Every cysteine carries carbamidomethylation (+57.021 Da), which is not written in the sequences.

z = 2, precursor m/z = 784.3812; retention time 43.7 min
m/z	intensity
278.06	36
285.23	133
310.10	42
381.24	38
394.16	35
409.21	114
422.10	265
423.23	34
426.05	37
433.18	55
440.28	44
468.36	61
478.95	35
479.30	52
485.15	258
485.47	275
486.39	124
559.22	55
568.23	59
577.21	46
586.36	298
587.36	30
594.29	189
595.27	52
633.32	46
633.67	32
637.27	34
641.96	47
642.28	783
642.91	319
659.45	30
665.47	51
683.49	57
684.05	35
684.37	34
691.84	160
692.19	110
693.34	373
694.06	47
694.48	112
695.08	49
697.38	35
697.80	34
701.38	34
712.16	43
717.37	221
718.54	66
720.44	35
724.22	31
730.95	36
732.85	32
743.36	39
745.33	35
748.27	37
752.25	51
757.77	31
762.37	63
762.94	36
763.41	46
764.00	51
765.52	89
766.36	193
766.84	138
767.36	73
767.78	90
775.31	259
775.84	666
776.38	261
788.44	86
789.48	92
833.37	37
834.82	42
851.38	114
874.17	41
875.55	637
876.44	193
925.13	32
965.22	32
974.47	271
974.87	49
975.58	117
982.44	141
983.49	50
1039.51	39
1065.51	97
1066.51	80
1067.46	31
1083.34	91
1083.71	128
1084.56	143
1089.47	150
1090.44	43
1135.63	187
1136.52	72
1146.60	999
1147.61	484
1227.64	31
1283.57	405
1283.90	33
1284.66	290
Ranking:
1) NAVHGDVSAMTPGGVR, probability 99%
Precursor mass error: -6.0 ppm
Bond coverage: 10 of 15
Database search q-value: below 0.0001
Source protein: Serine hydroxymethyltransferase (AB1Y20_004229, A0AB34J648)
Residues: 387-402
Residues whose order the peaks leave open: N1-A2, P12-R16
Ions assigned:
285.23: b3
394.16: a4
422.10: b4
423.23: b4 isotope
468.36: y5-17
479.30: b5
485.15: y5
577.21: b6-17
586.36: y6
587.36: y6 isotope
594.29: b6
595.27: b6 isotope
642.28: y13^2+
691.84: y14^2+
693.34: b7
717.37: y7
718.54: y7 isotope
762.37: b8-18
775.84: parent-18^2+
788.44: y8
833.37: b9-18
851.38: b9
875.55: y9
876.44: y9 isotope
974.47: y10
982.44: b10
983.49: b10 isotope
1065.51: b11-18
1083.34: b11
1089.47: y11
1090.44: y11 isotope
1146.60: y12
1147.61: y12 isotope
1283.57: y13

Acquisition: The sample comes from Prymnesium parvum. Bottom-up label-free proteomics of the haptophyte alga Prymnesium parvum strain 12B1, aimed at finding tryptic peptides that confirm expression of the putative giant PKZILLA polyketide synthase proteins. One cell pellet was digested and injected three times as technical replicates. Sample details: strain: 12B1; material: lyophilized cell pellet; extract: tryptic peptides (urea/SDS lysate). Enzyme: trypsin. Instrument: Orbitrap Fusion; fragmentation: CID. Fragment m/z values are accurate only to about 0.5.